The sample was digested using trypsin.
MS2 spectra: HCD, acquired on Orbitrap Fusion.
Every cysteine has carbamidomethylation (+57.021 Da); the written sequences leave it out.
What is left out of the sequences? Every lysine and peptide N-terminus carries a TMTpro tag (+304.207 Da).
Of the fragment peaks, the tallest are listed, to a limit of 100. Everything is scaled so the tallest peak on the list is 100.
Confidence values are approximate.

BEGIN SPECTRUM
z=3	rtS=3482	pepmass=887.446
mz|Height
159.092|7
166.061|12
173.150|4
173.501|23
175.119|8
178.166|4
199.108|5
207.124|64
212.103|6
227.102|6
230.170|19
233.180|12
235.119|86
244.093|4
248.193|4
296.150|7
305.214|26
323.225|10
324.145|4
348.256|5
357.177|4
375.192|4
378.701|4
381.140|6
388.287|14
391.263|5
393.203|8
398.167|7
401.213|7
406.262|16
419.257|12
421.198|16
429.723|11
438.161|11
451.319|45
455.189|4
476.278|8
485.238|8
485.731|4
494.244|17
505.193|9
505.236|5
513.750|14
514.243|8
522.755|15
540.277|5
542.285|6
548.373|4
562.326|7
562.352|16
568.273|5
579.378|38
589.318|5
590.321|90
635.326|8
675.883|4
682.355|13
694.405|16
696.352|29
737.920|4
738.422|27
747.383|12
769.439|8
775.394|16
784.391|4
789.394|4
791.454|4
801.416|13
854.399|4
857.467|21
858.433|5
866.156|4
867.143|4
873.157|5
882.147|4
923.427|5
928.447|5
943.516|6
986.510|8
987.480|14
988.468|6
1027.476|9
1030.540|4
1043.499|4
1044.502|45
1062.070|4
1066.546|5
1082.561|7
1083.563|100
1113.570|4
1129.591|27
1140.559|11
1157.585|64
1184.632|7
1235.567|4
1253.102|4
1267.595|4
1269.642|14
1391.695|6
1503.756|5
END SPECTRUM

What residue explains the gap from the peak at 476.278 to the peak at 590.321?
A gap of 114.043 fits asparagine (N), residue mass 114.043.

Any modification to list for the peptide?
No, none to report.

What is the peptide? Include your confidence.
NGNPNGEGLPHWPEYDQK (99%)

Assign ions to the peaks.
159.09 Imm-W, 199.11 int. PE-CO, 207.12 int. PH-CO, 212.10 int. NP, 227.10 int. PE, 235.12 int. PH, 244.09 int. DQ, 296.15 int. HW-CO, 305.21 cleaved tag, 324.15 int. HW, 357.18 int. GEGL, 391.26 a1, 398.17 int. PNGE, 419.26 b1, 421.20 int. PHW, 451.32 y1, 455.19 int. PNGEG, 476.28 b2, 505.19 int. PEYD, 542.29 y6++, 562.33 a3, 562.35 y2-NH3, 568.27 int. PNGEGL, 579.38 y2, 590.32 b3, 635.33 y7++, 694.41 y3, 696.35 b11++, 784.39 b5-NH3, 789.39 b12++, 801.42 b5, 857.47 y4, 858.43 b6, 986.51 y5, 987.48 b7, 1027.48 b8-NH3, 1044.50 b8, 1066.55 y6-NH3, 1083.56 y6, 1129.59 a9, 1140.56 b9-NH3, 1157.59 b9, 1269.64 y7, 1391.70 b11, 1503.76 y9